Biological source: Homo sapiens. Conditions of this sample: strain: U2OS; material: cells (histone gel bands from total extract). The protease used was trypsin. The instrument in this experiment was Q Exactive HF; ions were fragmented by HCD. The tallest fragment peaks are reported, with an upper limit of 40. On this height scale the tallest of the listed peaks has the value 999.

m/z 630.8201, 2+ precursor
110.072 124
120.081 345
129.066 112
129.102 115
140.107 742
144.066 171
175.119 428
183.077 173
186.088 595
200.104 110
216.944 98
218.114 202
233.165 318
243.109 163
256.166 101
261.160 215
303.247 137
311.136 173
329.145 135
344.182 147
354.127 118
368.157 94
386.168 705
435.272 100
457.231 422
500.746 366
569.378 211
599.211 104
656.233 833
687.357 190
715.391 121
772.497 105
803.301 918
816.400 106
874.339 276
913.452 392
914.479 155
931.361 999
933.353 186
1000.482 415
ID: IFSPEHDIFR
How sure: 99%
Not ruled out: none found
Mods: none | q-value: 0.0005 | Source protein: Long-chain specific acyl-CoA dehydrogenase, mitochondrial (ACADL, P28330) | Residues: 52-61
Fragment annotation: [(110.072, "imm H"), (120.081, "imm F"), (175.119, "y1"), (233.165, "a2"), (261.160, "b2"), (344.182, "y5^2+"), (435.272, "y3"), (457.231, "y7^2+"), (500.746, "y8^2+"), (687.357, "y5"), (816.400, "y6"), (913.452, "y7"), (1000.482, "y8")]